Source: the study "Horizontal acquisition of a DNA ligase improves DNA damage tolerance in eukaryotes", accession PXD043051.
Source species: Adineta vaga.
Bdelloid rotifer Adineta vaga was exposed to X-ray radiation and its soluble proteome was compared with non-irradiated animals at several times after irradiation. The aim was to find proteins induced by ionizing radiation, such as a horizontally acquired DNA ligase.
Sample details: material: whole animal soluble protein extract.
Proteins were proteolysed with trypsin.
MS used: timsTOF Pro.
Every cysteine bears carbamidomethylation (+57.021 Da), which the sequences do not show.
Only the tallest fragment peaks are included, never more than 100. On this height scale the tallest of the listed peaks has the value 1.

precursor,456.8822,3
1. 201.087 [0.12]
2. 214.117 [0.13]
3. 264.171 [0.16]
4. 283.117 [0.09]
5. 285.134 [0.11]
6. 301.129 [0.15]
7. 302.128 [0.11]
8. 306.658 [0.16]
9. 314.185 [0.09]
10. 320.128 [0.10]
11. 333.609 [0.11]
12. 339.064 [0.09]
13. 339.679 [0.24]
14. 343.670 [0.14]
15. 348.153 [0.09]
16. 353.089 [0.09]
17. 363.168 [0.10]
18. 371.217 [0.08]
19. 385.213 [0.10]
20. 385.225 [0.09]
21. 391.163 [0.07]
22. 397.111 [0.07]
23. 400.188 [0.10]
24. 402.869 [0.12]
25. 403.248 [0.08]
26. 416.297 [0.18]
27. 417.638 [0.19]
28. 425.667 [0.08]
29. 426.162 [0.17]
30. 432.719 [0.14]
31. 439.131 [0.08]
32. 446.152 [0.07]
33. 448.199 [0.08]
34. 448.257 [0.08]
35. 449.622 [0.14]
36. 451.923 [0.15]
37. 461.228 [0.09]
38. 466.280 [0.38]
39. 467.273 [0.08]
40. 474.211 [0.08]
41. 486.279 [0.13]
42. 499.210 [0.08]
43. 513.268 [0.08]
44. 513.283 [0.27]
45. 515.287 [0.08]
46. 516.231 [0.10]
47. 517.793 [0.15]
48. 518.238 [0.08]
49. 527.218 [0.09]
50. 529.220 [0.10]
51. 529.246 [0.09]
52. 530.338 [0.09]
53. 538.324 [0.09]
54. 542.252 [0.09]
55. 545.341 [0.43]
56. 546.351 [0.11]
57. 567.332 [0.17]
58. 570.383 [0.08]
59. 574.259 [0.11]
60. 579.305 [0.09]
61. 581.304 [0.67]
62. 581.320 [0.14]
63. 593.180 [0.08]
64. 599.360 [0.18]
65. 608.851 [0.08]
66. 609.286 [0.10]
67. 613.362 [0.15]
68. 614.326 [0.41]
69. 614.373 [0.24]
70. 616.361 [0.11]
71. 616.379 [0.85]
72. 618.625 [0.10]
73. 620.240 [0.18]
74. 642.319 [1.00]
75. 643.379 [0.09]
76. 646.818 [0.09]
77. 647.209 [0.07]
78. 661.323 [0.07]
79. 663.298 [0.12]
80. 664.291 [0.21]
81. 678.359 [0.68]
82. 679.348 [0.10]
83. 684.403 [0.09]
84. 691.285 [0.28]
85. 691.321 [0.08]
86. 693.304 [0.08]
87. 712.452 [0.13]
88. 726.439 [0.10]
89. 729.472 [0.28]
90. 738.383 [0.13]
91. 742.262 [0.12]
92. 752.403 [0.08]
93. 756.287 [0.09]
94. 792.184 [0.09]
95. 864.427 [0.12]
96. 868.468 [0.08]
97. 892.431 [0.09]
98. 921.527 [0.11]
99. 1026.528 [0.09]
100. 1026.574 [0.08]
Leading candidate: YHFGDAPDYKR
Match probability: 99%
Mods: none
Formula: C63H85N17O18
Calculated mass: 1367.6258 Da
Precursor mass error: -0.8 ppm
Intensity explained: 22%
Bonds covered: 7 of 10
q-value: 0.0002
Specificity: one end was not made by the enzyme
Residues the ladder does not order: Y1-H2, Y9-R11
Matched peaks: 283.117 = b2-H2O | 301.129 = b2 | 320.128 = int FGD | 339.679 = y5^2+ | 391.163 = int FGDA | 432.719 = y7^2+ | 448.199 = b3 | 461.228 = y8^2+ | 466.280 = y3 | 581.304 = y4 | 620.240 = b5 | 661.323 = y5-NH3 | 678.359 = y5 | 691.285 = b6 | 864.427 = y7